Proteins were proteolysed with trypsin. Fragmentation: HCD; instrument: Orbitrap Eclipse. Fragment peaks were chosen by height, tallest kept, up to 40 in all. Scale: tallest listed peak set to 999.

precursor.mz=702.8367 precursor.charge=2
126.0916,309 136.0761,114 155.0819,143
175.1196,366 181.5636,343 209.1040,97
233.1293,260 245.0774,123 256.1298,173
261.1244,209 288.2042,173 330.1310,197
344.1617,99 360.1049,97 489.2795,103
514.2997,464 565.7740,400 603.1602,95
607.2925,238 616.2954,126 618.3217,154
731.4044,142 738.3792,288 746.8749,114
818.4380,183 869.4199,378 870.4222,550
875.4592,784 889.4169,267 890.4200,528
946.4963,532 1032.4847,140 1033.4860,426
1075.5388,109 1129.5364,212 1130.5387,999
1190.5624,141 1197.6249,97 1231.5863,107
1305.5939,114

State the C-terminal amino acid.
Arginine (R)

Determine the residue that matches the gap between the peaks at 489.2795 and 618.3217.
The residue mass of glutamate (E) is 129.0426, which matches the gap of 129.0422.

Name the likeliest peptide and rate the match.
1) VDDEAGSLENLSR (prob. 0.99)

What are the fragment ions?
175.1196 y1, 330.1310 b3, 360.1049 int DDE, 489.2795 y4, 618.3217 y5, 731.4044 y6, 818.4380 y7, 875.4592 y8, 946.4963 y9, 1075.5388 y10, 1190.5624 y11, 1305.5939 y12

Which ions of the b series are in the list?
b3.

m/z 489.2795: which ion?
The m/z 489.2795 peak is y4, meaning the last 4 residues (NLSR), charge 1+.

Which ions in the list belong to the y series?
y1, y4, y5, y6, y7, y8, y9, y10, y11 and y12.